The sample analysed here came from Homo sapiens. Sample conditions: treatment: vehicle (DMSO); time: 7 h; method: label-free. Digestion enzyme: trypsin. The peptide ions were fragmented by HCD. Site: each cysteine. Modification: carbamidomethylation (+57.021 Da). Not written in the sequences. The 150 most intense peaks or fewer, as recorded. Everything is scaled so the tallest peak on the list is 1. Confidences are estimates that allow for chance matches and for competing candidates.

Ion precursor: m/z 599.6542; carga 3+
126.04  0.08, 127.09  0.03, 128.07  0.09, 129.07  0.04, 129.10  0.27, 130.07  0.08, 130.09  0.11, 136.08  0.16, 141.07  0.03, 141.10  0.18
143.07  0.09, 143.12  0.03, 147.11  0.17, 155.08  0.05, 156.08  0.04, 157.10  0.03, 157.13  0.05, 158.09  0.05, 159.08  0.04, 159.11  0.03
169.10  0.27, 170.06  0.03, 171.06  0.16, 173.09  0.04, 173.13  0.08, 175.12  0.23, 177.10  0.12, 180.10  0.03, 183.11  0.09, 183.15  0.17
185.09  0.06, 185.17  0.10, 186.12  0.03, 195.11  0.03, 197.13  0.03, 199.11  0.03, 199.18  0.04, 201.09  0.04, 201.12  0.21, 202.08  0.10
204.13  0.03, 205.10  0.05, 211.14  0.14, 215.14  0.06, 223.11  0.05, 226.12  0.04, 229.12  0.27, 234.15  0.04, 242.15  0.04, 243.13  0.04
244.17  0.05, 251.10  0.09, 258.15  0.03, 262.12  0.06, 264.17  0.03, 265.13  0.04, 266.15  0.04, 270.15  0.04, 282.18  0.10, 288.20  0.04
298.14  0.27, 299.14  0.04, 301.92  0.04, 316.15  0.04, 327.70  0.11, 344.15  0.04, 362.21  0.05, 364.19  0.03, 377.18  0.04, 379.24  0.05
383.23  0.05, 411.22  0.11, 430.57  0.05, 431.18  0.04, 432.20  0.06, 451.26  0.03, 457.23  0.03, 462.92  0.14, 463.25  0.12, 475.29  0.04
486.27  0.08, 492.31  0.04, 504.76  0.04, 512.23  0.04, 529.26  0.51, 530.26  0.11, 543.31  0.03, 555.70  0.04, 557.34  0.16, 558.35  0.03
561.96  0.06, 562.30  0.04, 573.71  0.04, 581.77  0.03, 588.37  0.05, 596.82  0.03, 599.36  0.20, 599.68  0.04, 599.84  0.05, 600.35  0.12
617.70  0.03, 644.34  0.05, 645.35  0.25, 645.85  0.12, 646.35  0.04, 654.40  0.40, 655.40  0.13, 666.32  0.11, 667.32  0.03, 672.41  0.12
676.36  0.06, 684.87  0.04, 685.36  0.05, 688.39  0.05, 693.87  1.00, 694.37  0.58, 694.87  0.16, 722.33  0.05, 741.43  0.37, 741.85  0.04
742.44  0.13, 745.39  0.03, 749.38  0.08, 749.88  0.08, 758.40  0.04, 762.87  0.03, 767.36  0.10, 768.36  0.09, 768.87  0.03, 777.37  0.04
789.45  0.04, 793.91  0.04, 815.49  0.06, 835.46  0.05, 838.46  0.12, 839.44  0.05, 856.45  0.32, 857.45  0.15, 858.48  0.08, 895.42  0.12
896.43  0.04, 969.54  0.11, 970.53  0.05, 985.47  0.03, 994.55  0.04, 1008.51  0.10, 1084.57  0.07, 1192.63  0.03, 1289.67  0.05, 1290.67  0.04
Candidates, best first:
1) LPAEPPALLQTHPPCR: confident, 99%
Formula: C80H129N23O22S; Matched intensity: 40%; Backbone bonds with an ion: 14 of 15; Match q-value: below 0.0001; Observed mass: 1795.941 Da
Annotation: y1-NH3 158.09, y1 175.12, a2 183.15, b2 211.14, b3-H2O 264.17, y4 2+ 265.13, int(PPA) 266.15, b3 282.18, int(PAE) 298.14, int(PAE) M+1 299.14, int(PPAL) 379.24, a4 383.23, b4 411.22, y3 432.20, y8 2+ 504.76, y4-NH3 512.23, y4 529.26, y4 M+1 530.26, y15 3+ 561.96, y15 3+ M+1 562.30, y10 2+ 596.82, y11 2+ 645.35, y11 2+ M+1 645.85, y11 2+ M+2 646.35, y5 666.32, y5 M+1 667.32, b7 676.36, y12-H2O 2+ 684.87, y12-NH3 2+ 685.36, y12 2+ 693.87, y12 2+ M+1 694.37, y12 2+ M+2 694.87, y13-H2O 2+ 749.38, y13-H2O 2+ M+1 749.88, y13 2+ 758.40, y6 767.36, y6 M+1 768.36, b8 789.45, y14 2+ 793.91, y7 895.42, y7 M+1 896.43, y8 1008.51, y10 1192.63, y11 1289.67, y11 M+1 1290.67
Another precursor seems to contribute: LDIDSPPITAR/2 at m/z 599.33, with b2 229.12, b4 457.23, y5 557.34, y6 654.40, y7 741.43, y8 856.45, y9 969.54, y10 1084.57